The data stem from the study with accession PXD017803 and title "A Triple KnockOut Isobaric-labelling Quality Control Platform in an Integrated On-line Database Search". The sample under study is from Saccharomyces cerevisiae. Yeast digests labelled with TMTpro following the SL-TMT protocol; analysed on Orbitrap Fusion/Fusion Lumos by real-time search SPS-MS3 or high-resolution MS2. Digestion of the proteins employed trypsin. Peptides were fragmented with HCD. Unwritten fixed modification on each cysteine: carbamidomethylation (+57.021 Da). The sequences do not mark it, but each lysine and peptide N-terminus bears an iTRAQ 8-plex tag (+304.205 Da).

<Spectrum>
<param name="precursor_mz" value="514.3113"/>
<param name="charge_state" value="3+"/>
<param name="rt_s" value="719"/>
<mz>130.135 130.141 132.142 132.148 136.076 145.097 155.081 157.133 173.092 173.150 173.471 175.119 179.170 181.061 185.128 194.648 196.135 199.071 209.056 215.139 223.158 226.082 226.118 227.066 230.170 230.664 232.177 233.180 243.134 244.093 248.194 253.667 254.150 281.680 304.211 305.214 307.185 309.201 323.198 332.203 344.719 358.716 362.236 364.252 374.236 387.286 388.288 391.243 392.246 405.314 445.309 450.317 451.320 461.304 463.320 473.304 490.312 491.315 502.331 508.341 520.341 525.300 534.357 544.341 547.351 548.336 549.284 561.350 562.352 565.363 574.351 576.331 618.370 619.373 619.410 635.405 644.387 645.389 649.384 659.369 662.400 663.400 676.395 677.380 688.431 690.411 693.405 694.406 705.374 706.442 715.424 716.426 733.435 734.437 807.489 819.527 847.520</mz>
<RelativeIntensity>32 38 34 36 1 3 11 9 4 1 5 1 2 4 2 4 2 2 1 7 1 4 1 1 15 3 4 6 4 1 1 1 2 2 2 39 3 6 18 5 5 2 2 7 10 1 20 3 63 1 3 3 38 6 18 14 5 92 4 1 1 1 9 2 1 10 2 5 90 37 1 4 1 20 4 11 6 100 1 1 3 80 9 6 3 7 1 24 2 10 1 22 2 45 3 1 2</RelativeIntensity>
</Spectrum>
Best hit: SVATAIENK, probability 0.99
Modifications: only the fixed ones
Chemical formula: C53[13C]14H117N17[15N]2O21
Mass error: +2.5 ppm
Explained intensity: 68%
Cleavages seen: 8 of 8
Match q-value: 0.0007
From protein: ATP-dependent 6-phosphofructokinase subunit alpha (PFK1, P16861)
Species: Saccharomyces cerevisiae
Precursor neutral mass: 1539.912 Da
Peak annotations:
internal AT-CO	145.097
internal AT-H2O	155.081
internal AI-CO	157.133
internal AT	173.092
internal AI	185.128
internal IE-CO	215.139
internal EN-H2O	226.082
internal IE	243.134
internal EN	244.093
tag ion	305.214
a1	364.252
b1	392.246
y1	451.320
a2	463.320
b2-H2O	473.304
b2	491.315
a3	534.357
b3-H2O	544.341
y2-H2O	547.351
y2-NH3	548.336
b3	562.352
y2	565.363
a4	635.405
b4-H2O	645.389
b4	663.400
y3-H2O	676.395
y3-NH3	677.380
y3	694.406
a5	706.442
b5-H2O	716.426
b5	734.437
y4	807.489
a6	819.527
b6	847.520